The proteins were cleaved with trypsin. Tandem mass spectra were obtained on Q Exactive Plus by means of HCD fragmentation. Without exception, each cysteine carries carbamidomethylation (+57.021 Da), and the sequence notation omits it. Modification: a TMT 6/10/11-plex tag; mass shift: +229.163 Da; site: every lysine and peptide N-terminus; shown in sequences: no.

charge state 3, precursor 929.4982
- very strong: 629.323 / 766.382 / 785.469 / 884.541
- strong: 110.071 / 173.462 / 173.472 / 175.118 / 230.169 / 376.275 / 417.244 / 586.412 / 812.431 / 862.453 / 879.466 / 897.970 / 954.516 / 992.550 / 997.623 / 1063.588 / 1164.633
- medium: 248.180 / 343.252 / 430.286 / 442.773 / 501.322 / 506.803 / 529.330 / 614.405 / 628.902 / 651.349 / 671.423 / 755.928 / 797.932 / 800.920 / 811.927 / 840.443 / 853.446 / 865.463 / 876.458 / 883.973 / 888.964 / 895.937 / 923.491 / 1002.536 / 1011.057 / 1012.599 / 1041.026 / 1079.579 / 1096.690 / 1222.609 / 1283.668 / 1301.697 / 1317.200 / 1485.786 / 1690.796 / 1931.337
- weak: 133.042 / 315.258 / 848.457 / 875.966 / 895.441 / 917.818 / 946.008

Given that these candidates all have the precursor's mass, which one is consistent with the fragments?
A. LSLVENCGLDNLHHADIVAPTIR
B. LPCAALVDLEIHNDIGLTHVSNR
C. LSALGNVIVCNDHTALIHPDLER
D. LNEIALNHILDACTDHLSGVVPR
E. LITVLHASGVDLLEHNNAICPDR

Answer: C, LSALGNVIVCNDHTALIHPDLER.

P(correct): 0.99
Labelled peaks:
110.071 → imm. H
133.042 → imm. C(cam)
175.118 → y(1)
230.169 → whole tag
315.258 → a(1)
343.252 → b(1)
417.244 → y(3)
430.286 → b(2)
501.322 → b(3)
586.412 → a(4)
614.405 → b(4)
629.323 → y(5)
651.349 → y(11)^2+
671.423 → b(5)
766.382 → y(6)
785.469 → b(6)
811.927 → b(13)^2+
812.431 → b(13)^2+ M+1
853.446 → b(14)-18^2+
862.453 → b(14)^2+
879.466 → y(7)
884.541 → b(7)
888.964 → b(15)-18^2+
895.441 → y(15)^2+
895.937 → y(15)^2+ M+1
897.970 → b(15)^2+
923.491 → precursor-18^3+
954.516 → b(16)^2+
992.550 → y(8)
997.623 → b(8)
1002.536 → b(17)-17^2+
1011.057 → b(17)^2+
1063.588 → y(9)
1079.579 → b(18)^2+
1096.690 → b(9)
1164.633 → y(10)
1222.609 → y(22)^2+
1301.697 → y(11)
1485.786 → b(12)
1690.796 → y(14)